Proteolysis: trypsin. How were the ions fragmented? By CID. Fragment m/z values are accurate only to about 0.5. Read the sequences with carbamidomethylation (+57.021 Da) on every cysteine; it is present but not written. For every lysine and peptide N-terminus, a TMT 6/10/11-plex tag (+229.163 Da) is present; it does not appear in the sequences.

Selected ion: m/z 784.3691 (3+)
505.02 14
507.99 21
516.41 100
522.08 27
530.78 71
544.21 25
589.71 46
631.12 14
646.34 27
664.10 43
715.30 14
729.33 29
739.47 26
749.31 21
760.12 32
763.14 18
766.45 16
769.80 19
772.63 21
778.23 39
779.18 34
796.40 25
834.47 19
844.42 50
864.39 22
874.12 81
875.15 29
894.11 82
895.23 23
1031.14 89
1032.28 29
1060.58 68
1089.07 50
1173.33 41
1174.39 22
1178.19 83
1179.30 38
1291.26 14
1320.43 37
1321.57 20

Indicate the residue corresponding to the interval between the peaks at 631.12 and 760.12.
The peaks are 129.00 apart, matching glutamate (E) with residue mass 129.04.

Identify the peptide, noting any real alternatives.
1. TSVNENWLFHDDCTVER (near certain, 99%)

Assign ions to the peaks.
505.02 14 none
507.99 21 none
516.41 100 y8++
522.08 27 none
530.78 71 none
544.21 25 none
589.71 46 y9++
631.12 14 b4+
646.34 27 y10++
664.10 43 y5+
715.30 14 none
729.33 29 b10++
739.47 26 y11++
749.31 21 none
760.12 32 b5+
763.14 18 none
766.45 16 none
769.80 19 none
772.63 21 none
778.23 39 parent-H2O+++
779.18 34 none
796.40 25 y12++
834.47 19 none
844.42 50 b12++
864.39 22 none
874.12 81 b6+
875.15 29 b6+ iso1
894.11 82 y7+
895.23 23 y7+ iso1
1031.14 89 y8+
1032.28 29 y8+ iso1
1060.58 68 none
1089.07 50 b16++
1173.33 41 b8+
1174.39 22 b8+ iso1
1178.19 83 y9+
1179.30 38 y9+ iso1
1291.26 14 y10+
1320.43 37 b9+
1321.57 20 b9+ iso1